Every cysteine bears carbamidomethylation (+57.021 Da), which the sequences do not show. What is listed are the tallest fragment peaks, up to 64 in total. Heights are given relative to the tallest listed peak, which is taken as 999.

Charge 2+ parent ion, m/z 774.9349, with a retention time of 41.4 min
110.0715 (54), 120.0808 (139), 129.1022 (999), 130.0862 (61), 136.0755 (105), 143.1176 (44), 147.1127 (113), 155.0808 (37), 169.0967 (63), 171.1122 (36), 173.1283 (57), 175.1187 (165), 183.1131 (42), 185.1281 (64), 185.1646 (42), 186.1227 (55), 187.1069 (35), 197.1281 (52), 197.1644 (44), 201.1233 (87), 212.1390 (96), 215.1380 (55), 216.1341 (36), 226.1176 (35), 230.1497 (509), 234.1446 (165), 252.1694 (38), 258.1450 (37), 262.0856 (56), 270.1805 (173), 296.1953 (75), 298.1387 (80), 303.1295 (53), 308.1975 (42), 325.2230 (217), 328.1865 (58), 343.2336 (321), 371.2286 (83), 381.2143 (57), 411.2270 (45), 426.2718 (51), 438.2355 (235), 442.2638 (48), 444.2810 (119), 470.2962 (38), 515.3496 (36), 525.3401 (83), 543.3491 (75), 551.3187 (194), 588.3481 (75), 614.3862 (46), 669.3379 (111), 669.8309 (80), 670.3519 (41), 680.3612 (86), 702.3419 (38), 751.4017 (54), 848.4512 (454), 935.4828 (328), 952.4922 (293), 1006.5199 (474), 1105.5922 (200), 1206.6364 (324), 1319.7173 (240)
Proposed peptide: TKLTVASPAELGFSK
Match probability: 99%
PTMs: none | Calculated mass: 1547.8559 Da | Mass error: -0.4 ppm | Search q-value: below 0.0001 | Source protein: Large ribosomal subunit protein eL22 (PTTT1_LOCUS20354, A0A8J9S5Z7) | Protein positions: 57-71 | Order taken from the database: T1-K2
Fragment ions: imm(F) 120.0808; y1-H2O 129.1022; y1-NH3 130.0862; internal-VA-CO 143.1176; y1 147.1127; internal-PA 169.0967; internal-VA 171.1122; internal-TV-CO 173.1283; internal-TV-H2O 183.1131; internal-LT-H2O 197.1281; internal-TV 201.1233; b2-H2O 212.1390; internal-LT 215.1380; y2-H2O 216.1341; b2 230.1497; y2 234.1446; internal-VAS 258.1450; internal-PAE 298.1387; b3-H2O 325.2230; b3 343.2336; y3 381.2143; internal-PAEL 411.2270; b4-H2O 426.2718; y4 438.2355; b4 444.2810; b5-H2O 525.3401; b5 543.3491; y5 551.3187; b6 614.3862; y6 680.3612; y7 751.4017; y8 848.4512; y9 935.4828; y10 1006.5199; y11 1105.5922; y12 1206.6364; y13 1319.7173

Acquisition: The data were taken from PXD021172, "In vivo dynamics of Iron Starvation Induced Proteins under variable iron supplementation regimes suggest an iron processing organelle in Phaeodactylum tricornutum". The sample was sourced from Phaeodactylum tricornutum. Digestion protease: trypsin. MS/MS acquired on Q Exactive Plus.